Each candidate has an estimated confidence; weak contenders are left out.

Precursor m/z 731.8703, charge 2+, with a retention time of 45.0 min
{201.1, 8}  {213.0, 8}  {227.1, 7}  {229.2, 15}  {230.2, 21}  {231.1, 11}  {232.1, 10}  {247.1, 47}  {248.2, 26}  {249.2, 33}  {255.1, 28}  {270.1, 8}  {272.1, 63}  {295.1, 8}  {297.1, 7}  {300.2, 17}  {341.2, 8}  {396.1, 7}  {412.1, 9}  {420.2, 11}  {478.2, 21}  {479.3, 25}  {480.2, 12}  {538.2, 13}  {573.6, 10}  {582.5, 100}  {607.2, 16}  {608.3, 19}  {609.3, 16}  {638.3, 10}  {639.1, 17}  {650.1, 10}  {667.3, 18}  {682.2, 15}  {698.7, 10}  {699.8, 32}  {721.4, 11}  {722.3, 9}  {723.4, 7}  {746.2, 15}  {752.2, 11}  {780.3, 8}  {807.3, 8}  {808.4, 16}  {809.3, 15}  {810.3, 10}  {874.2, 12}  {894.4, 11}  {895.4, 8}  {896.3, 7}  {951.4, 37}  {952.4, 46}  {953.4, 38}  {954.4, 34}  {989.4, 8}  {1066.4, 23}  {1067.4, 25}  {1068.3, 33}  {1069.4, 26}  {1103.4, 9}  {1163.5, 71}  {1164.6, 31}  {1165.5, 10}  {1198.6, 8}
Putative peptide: WLPDGNLEYISR 99%
Formula: C67H99N17O20; Precursor error: +0.6 ppm; Bonds covered: 7 of 11; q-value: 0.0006; Protein: Plipastatin synthase subunit E (ppsE, O31827); Protein positions: 855-866; Protein's organism: Bacillus subtilis; Observed mass: 1461.726 Da; Stretches of unproven order: W1-L2, Y9-R12
Identified fragments: 272.1 = a_2 | 300.2 = b_2 | 538.2 = y_4 | 582.5 = y_10^2 | 667.3 = y_5 | 780.3 = y_6 | 894.4 = y_7 | 951.4 = y_8 | 1066.4 = y_9 | 1163.5 = y_10 | 1164.6 = y_10+i

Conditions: The specimen is from Bacillus subtilis subsp. subtilis NCIB 3610 = ATCC 6051 = DSM 10. Conditions of this sample: strain: NCIB 3610; material: pellicle biofilm cells; time: 28 h. Proteolytic enzyme: trypsin. Fragmentation = HCD. Fragment m/z values are accurate only to about 0.5.